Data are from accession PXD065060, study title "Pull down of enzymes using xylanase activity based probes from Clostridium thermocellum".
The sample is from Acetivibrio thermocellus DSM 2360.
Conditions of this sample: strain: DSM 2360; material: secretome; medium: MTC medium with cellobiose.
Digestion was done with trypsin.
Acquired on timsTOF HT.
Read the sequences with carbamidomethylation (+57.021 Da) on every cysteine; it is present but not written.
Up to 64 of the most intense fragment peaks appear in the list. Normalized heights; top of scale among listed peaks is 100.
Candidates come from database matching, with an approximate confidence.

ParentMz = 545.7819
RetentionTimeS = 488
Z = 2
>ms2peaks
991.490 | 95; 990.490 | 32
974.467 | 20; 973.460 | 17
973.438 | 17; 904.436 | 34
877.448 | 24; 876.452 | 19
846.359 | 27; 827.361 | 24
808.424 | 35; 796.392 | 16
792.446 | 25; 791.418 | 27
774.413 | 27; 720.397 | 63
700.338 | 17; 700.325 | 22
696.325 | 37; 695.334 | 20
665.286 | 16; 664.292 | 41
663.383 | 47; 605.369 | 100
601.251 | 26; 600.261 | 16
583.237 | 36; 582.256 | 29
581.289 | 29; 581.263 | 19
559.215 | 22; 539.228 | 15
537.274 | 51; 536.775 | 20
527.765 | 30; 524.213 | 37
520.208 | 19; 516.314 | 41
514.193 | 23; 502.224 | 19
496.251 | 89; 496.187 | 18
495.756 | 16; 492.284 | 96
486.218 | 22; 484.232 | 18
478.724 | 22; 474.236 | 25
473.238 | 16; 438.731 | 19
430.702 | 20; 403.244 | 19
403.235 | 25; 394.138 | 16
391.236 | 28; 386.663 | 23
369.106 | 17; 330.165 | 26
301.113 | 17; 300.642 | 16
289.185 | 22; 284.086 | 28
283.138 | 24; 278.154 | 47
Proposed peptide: VN[Ammonia-loss]SSDLTLMK
Posterior probability: 0.40
Observed mass: 1089.549 Da
Interpreted peaks:
605.369 y5
492.284 y4
991.490 y9
496.251 y9^2+
720.397 y6
278.154 y2
391.236 y3
330.165 internal DLT
877.448 y8-NH3
700.325 b7
536.775 prec-H2O^2+
974.467 y9-NH3
876.452 y8-H2O
438.731 y8-H2O^2+
581.263 b6-H2O
973.460 y9-H2O